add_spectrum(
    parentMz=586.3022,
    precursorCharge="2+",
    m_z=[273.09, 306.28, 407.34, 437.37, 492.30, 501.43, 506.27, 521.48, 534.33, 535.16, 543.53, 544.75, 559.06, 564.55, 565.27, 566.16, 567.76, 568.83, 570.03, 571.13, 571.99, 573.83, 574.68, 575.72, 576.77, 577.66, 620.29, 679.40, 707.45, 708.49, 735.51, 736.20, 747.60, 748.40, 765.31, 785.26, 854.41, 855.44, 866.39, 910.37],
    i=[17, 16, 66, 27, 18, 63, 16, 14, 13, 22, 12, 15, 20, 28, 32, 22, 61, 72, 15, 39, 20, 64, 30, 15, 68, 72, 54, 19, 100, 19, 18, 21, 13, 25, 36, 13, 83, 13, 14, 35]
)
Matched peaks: {"306.28": "y2+", "407.34": "y3+", "506.27": "y4+", "620.29": "y5+", "707.45": "y6+", "854.41": "y7+", "501.43": "y8++", "765.31": "b7+", "866.39": "b8+", "534.33": "b5-H2O+", "748.40": "b7-NH3+", "437.37": "a4+", "577.66": "parent-H2O++", "708.49": "y6+ isotope", "855.44": "y7+ isotope"}
Assignment: LGFFSNVTMR (almost certain, 99%)
PTMs: none
Theoretical neutral mass: 1170.5856 Da
Matched intensity: 47%
Cleavages seen: 7 of 9
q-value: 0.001
Precursor neutral mass: 1170.590 Da
Residues whose order the peaks leave open: L1-G2, M9-R10

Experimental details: The study covers Bathymodiolus thermophilus and Bathymodiolus azoricus. Protease for the digest: trypsin. Fragment masses are of low resolution, good to about 0.5 m/z.